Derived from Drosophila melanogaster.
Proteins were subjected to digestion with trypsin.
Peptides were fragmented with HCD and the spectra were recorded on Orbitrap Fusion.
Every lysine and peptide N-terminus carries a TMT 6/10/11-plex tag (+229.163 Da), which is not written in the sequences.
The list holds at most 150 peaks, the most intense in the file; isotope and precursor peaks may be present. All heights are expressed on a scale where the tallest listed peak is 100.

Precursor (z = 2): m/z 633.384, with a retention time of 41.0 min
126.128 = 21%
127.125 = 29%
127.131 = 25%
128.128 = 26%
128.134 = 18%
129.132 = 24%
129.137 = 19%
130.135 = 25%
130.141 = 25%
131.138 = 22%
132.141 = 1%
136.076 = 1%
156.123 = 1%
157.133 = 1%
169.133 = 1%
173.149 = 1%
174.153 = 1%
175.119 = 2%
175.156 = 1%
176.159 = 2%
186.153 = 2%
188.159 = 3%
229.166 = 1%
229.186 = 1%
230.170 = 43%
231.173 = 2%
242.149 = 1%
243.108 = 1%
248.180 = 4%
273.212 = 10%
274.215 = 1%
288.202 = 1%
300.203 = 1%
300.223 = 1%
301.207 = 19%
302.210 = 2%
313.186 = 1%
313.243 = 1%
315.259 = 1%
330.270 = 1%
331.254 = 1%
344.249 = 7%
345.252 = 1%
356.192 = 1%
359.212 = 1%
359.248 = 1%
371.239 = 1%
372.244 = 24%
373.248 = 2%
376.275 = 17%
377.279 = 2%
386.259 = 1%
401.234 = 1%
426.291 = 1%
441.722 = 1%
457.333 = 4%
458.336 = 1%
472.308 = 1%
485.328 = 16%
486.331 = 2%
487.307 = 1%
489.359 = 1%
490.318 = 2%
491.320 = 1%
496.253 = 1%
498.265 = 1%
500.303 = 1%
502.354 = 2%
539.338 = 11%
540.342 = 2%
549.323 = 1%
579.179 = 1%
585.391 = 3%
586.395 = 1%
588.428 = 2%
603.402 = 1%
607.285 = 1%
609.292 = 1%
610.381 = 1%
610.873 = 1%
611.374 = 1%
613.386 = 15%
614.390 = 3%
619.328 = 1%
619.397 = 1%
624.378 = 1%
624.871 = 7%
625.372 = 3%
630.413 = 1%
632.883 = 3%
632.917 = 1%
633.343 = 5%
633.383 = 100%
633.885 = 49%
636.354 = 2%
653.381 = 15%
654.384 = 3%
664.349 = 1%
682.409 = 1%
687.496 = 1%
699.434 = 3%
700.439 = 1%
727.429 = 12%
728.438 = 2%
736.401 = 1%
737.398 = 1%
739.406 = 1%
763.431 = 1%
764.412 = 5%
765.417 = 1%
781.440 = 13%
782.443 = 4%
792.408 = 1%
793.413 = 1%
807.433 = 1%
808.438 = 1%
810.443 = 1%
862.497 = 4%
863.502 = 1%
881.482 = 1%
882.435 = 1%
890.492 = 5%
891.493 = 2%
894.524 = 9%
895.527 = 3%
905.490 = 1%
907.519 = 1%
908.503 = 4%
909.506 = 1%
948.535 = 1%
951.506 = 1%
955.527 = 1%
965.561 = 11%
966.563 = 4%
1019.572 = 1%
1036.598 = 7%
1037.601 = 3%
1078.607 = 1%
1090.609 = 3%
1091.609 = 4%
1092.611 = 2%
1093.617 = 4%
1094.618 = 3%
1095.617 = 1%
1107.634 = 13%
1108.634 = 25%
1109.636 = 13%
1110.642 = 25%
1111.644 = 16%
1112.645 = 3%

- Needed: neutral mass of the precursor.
  With 1.00728 as the proton mass, (m/z − 1.00728) × 2 = 1264.753 Da.

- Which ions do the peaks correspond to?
  376.275: y1
539.338: y2
653.381: y3
781.440: y4
894.524: y5
965.561: y6
301.207: b1
372.244: b2
485.328: b3
613.386: b4
727.429: b5
890.492: b6
359.248: y1-NH3
636.354: y3-NH3
763.431: y4-H2O
764.412: y4-NH3
948.535: y6-NH3
273.212: a1
344.249: a2
457.333: a3
585.391: a4
699.434: a5
862.497: a6
624.378: parent-H2O++
624.871: parent-NH3++
633.383: parent++
242.149: int LQ
243.108: int QN
313.186: int ALQ
356.192: int LQN
136.076: imm Y
230.170: whole tag
126.128: reporter
127.125: reporter
127.131: reporter
128.128: reporter
128.134: reporter
129.132: reporter
129.137: reporter
130.135: reporter
130.141: reporter
131.138: reporter
132.141: reporter isotope
231.173: whole tag isotope
274.215: a1 isotope
302.210: b1 isotope
345.252: a2 isotope
373.248: b2 isotope
377.279: y1 isotope
458.336: a3 isotope
486.331: b3 isotope
540.342: y2 isotope
586.395: a4 isotope
614.390: b4 isotope
625.372: parent-NH3++ isotope
633.885: parent++ isotope
654.384: y3 isotope
700.439: a5 isotope
728.438: b5 isotope
765.417: y4-NH3 isotope
782.443: y4 isotope
863.502: a6 isotope
891.493: b6 isotope
895.527: y5 isotope
966.563: y6 isotope

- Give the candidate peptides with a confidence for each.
  AALQNYK - near certain, 99%

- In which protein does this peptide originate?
  Muscle-specific protein 300 kDa (Msp300, M9MRD1), residues 3364 to 3370.